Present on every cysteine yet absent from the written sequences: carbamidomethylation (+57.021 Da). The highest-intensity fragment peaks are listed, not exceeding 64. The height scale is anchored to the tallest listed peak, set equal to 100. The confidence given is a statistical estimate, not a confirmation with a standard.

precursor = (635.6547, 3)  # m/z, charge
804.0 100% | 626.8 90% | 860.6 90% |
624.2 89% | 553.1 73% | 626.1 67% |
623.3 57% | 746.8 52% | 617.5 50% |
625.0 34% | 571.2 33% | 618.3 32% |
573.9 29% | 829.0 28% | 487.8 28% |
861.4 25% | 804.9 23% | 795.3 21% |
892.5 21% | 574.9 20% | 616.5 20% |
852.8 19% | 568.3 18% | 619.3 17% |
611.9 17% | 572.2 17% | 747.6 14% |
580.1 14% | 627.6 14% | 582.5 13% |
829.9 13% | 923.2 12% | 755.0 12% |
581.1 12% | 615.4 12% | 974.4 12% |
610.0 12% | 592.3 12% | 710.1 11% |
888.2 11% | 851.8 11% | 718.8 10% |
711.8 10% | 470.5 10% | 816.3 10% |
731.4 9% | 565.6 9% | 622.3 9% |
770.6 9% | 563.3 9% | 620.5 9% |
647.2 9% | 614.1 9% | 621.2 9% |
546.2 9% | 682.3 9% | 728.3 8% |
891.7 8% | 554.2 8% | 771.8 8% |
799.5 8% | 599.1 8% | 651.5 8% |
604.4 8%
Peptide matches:
1. ANLNGYLSYHTGQPLEK (85%)
2. anything else (15%)
Monoisotopic mass: 1903.9428 Da | Intensity explained: 17% | Bond coverage: 3 of 16 | Taxon: Ceratopteris richardii | Neutral mass: 1903.942 Da | Stretches of unproven order: A1-N2, G5-K17
Matched peaks:
mz,ion
804.0,y14(2+)
860.6,y15(2+)
746.8,y13(2+)
728.3,b7-18

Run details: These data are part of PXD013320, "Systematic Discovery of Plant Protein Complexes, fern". The specimen is from Ceratopteris richardii. The digestion used trypsin. Instrument | Orbitrap Fusion. Expect fragment mass errors of up to 0.5 m/z.